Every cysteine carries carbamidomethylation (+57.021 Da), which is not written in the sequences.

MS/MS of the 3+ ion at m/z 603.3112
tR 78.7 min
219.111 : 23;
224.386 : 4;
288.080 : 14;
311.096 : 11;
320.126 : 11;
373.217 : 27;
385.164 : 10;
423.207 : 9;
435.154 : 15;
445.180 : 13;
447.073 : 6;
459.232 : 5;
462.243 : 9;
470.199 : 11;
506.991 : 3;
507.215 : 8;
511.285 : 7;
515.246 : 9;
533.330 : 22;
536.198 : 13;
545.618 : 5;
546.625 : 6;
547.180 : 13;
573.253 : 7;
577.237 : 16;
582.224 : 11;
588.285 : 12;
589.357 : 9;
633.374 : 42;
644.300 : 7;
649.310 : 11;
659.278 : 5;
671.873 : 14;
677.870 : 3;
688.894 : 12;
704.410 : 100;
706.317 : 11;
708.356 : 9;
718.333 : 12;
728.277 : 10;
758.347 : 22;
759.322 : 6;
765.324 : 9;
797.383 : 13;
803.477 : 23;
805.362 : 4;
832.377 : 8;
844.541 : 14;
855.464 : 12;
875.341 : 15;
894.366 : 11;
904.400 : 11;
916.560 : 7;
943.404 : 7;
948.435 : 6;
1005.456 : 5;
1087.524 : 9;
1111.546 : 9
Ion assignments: [(373.22, "y_3+ +PTR"), (633.37, "y_5+ +FI"), (704.41, "y_6+ +A"), (803.48, "y_7+ +V"), (916.56, "y_8+ +I"), (1005.46, "b_10+"), (644.30, "b_7-H2O+"), (759.32, "b_8-H2O+"), (288.08, "GDD internal"), (320.13, "FGD internal"), (435.15, "FGDD internal")]
Best match: GATVEFGDDIVAFIPTR
Probability correct: 90%
Modified residues: none
Molecular formula: C82H126N20O26
Theoretical neutral mass: 1806.9152 Da
Explained intensity: 35%
Bond coverage: 5 of 16

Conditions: The sample was obtained from Flavobacterium johnsoniae. Recorded for this sample: medium: CYE medium. The enzyme used for digestion was trypsin. Tandem mass spectra were obtained on timsTOF Pro.